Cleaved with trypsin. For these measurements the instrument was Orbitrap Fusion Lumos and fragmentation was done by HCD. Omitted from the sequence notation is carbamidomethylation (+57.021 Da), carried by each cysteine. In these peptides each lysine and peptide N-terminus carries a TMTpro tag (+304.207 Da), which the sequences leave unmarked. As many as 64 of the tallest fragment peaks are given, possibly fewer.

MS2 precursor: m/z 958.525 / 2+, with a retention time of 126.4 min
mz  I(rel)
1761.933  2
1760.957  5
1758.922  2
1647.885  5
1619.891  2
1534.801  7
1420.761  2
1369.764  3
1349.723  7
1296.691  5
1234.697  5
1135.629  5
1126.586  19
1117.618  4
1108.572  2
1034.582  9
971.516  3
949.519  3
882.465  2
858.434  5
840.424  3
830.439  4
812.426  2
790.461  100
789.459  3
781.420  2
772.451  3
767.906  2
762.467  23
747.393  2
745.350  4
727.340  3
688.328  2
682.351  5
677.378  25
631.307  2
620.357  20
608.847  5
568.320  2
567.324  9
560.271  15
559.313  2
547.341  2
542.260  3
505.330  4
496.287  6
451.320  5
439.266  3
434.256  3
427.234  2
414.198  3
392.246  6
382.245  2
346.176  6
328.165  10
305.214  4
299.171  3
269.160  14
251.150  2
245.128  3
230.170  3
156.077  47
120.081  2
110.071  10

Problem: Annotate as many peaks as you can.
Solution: 110.071 = imm(H), 120.081 = imm(F), 156.077 = y1, 245.128 = int. PF, 251.150 = y2-H2O, 269.160 = y2, 299.171 = int. AGGL, 305.214 = whole tag, 328.165 = int. PFT-H2O, 346.176 = int. PFT, 382.245 = y3, 392.246 = b1, 439.266 = y4, 496.287 = y5, 505.330 = b2, 560.271 = int. PFTVD, 567.324 = y6, 620.357 = b3, 631.307 = int. PFTVDA, 677.378 = b4, 682.351 = y7, 762.467 = a5, 772.451 = b5-H2O, 781.420 = y8, 790.461 = b5, 882.465 = y9, 949.519 = p-H2O 2+, 1034.582 = b7, 1108.572 = y11-H2O, 1117.618 = b8-H2O, 1126.586 = y11, 1135.629 = b8, 1234.697 = b9, 1296.691 = y13, 1349.723 = b10, 1420.761 = b11, 1534.801 = b13, 1619.891 = a14, 1647.885 = b14, 1760.957 = b15

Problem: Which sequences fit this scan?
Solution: SLDGIPFTVDAGGLIH
P(correct): 0.99
Alternatives: none